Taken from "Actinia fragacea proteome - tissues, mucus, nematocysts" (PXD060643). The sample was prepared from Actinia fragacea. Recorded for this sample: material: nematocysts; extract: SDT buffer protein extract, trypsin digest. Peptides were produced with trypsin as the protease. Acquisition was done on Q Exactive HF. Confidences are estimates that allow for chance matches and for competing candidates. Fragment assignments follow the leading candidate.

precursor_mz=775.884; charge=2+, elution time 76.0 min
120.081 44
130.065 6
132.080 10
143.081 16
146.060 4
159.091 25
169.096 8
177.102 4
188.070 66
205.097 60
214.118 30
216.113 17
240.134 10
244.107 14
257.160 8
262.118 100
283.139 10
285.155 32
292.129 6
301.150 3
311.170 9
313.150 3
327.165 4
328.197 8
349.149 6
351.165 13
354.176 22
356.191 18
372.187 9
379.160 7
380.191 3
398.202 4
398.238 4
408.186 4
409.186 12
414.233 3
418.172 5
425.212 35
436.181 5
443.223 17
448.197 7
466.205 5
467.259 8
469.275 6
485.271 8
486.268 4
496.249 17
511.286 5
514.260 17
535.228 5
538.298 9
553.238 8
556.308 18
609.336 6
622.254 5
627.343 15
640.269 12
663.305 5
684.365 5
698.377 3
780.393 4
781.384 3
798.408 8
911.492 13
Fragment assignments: y1 at 205.097 | y2 at 262.118 | y3 at 409.186 | y4 at 466.205 | y5 at 553.238 | y6 at 640.269 | b2 at 143.081 | b3 at 214.118 | b4 at 285.155 | b5 at 356.191 | b6 at 443.223 | b7 at 514.260 | b8 at 627.343 | b9 at 684.365 | b10 at 798.408 | b11 at 911.492 | y2-H2O at 244.107 | y4-H2O at 448.197 | y5-H2O at 535.228 | y6-H2O at 622.254 | b6-H2O at 425.212 | b7-H2O at 496.249 | b8-H2O at 609.336 | b10-H2O at 780.393 | b10-NH3 at 781.384 | a4 at 257.160 | a5 at 328.197 | a7 at 486.268 | SGF internal at 292.129 | AAAS internal at 301.150 | SGFG internal at 349.149 | GNIS internal at 372.187 | SSGF internal at 379.160 | LGNI internal at 398.238 | Imm-F at 120.081 | Imm-W at 159.091
Interpretation: AAAAASALGNISSGFGW
Probability: 0.99
Bond coverage: 15 of 16
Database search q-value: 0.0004
Protein match: Flagellar radial spoke protein 2-like (LOC116303235, A0A6P8INH3)
Precursor neutral mass: 1549.753 Da
Specificity: one end was not made by the enzyme
Residues the ladder does not order: none